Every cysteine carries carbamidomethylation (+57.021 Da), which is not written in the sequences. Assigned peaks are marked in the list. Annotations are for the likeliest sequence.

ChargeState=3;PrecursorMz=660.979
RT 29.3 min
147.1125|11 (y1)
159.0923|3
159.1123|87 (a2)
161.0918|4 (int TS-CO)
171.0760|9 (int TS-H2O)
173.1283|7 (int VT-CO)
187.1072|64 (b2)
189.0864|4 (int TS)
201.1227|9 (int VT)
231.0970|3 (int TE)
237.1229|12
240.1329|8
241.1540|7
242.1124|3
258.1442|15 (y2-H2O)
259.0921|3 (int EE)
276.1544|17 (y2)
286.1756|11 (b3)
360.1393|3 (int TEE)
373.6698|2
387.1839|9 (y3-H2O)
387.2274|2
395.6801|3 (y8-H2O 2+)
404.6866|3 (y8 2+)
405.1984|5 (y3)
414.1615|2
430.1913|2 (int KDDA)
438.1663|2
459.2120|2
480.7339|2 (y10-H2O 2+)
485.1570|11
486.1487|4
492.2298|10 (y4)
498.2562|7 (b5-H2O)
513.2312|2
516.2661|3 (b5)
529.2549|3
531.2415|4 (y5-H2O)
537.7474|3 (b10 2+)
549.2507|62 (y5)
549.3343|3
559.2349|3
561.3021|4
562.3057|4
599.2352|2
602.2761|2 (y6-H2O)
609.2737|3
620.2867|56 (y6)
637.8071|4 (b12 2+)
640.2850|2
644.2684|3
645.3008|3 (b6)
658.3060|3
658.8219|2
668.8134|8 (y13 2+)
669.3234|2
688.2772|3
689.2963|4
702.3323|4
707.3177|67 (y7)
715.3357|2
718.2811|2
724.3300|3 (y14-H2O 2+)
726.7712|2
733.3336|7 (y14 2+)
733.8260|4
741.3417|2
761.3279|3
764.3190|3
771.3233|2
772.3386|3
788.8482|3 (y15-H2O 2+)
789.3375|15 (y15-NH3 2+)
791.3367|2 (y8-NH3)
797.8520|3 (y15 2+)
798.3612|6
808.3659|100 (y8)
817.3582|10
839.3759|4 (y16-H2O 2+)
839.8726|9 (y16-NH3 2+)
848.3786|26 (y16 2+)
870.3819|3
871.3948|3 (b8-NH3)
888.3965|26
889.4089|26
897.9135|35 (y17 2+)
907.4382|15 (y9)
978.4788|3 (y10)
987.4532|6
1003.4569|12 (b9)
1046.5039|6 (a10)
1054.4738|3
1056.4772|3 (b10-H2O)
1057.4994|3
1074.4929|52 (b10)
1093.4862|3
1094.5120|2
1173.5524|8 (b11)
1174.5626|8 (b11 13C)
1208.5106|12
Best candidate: SVVTEEKDDAVTSAGSEEK (very strong, 99%)
PTMs: none
Molecular formula: C80H133N21O37
Calculated monoisotopic mass: 1979.9171 Da
Share of listed intensity explained: 78%
Source protein: Biorientation of chromosomes in cell division protein 1-like 1 (BOD1L1, Q8NFC6)
Organism: Homo sapiens
Stretches of unproven order: S1-V2, K7-D9

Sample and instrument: The origin of the sample is Homo sapiens. MS/MS fragmentation: HCD.